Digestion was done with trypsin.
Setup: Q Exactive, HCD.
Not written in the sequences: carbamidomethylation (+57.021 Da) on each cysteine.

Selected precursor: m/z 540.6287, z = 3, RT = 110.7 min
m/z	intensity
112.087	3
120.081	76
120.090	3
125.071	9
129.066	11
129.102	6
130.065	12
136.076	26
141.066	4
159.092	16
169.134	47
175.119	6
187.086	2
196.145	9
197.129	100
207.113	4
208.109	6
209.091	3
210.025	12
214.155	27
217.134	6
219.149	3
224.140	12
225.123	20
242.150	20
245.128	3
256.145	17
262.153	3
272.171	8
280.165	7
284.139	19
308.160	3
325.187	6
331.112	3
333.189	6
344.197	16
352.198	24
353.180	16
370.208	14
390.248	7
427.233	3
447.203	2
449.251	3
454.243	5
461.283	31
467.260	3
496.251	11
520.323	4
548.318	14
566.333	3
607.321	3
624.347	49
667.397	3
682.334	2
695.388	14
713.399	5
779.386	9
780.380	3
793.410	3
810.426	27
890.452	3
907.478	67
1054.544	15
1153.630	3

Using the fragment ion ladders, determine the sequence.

The precursor ion (m/z 540.6287, charge 3+) has a neutral mass of 1618.864 Da.

From the C-terminus, the y series, with water plus one proton (19.018) as its origin:
y 390.248: +371.230 = an unread stretch
y 461.283: +71.035 = A
y 624.347: +163.064 = Y
y 810.426: +186.079 = W
y 907.478: +97.052 = P
y 1054.544: +147.066 = F
Whole peptide (MH+) minus the last y ion: 565.33 = an unread stretch

b-ion series, N-terminus onward, starting at 1.007 (a proton):
b2 242.150: +241.143 = possibly L/I + Q
b3 370.208: +128.058 = Q
b4 467.260: +97.052 = P
b5 566.333: +99.073 = V
b6 713.399: +147.066 = F

From these steps alone: [241.143]QPVFPWYA[371.230].

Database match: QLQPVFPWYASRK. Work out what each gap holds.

QL accounts for the 241.143 gap (calc. 241.143).
SRK accounts for the 371.230 gap (calc. 371.228).
Whole peptide: calculated 1618.862 Da, measured 1618.864.

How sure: near certain, 99%
Labelled peaks: y3 +SRK (390.248), y4 +A (461.283), y5 +Y (624.347), y6 +W (810.426), y7 +P (907.478), y7++ (454.243), y8 +F (1054.544), b2 +QL (242.150), b3 +Q (370.208), b4 +P (467.260), b5 +V (566.333), b6 +F (713.399), y1-H2O (129.102), y5-NH3 (607.321), y7-NH3 (890.452), b2-H2O (224.140), b2-NH3 (225.123), b3-H2O (352.198), b3-NH3 (353.180), b4-H2O (449.251), b5-H2O (548.318), b6-H2O (695.388), a2 (214.155), int(PV-CO) (169.134), int(PV) (197.129), int(FP-CO) (217.134), int(FP) (245.128), int(PW-CO) (256.145), int(PW) (284.139), int(QPV) (325.187), int(PVF) (344.197), int(PWY) (447.203), immonium R-NH3 (112.087), immonium F (120.081), immonium Y (136.076), immonium W (159.092)